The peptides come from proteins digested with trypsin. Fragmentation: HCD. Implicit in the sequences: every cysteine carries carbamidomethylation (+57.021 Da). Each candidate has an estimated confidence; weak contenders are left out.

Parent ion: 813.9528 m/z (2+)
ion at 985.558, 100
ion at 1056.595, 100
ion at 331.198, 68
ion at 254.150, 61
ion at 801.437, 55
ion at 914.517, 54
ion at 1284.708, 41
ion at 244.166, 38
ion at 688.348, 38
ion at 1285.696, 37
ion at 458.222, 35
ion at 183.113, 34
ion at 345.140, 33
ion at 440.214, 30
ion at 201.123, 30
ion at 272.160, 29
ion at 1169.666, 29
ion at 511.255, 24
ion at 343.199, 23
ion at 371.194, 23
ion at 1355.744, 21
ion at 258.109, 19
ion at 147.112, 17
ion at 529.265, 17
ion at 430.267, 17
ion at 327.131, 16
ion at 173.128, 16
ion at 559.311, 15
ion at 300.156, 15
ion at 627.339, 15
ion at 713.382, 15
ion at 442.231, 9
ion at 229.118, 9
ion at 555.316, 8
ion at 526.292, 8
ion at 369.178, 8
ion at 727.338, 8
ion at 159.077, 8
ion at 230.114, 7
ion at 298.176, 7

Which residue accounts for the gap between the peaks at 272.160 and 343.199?
The gap amounts to 71.039; the matching residue is alanine (A) at residue mass 71.037.

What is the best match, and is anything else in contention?
LSAADLAALLEEVSPK, 0.99

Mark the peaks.
147.112: y(1) | 159.077: int SA | 173.128: a(2) | 183.113: b(2)-H2O | 201.123: b(2) | 229.118: int DL | 230.114: int SAA | 244.166: y(2) | 254.150: b(3)-H2O | 258.109: int AAD | 272.160: b(3) | 300.156: int ADL | 331.198: y(3) | 343.199: b(4) | 345.140: int SAAD | 371.194: int AADL | 430.267: y(4) | 440.214: b(5)-H2O | 458.222: b(5) | 559.311: y(5) | 688.348: y(6) | 713.382: b(8) | 801.437: y(7) | 914.517: y(8) | 985.558: y(9) | 1056.595: y(10) | 1169.666: y(11) | 1284.708: y(12) | 1355.744: y(13)

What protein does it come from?
Thioesterase domain-containing protein (AZI86_04800, A0A150WPR0, Bdellovibrio bacteriovorus), residues 42 to 57; it is shared, with other genes numbering 1.

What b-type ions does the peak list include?
b2, b3, b4, b5 and b8.

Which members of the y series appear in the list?
y1, y2, y3, y4, y5, y6, y7, y8, y9, y10, y11, y12 and y13.

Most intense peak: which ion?
m/z 985.558 corresponds to y(9), i.e. the last 9 residues (ALLEEVSPK), charge 1+.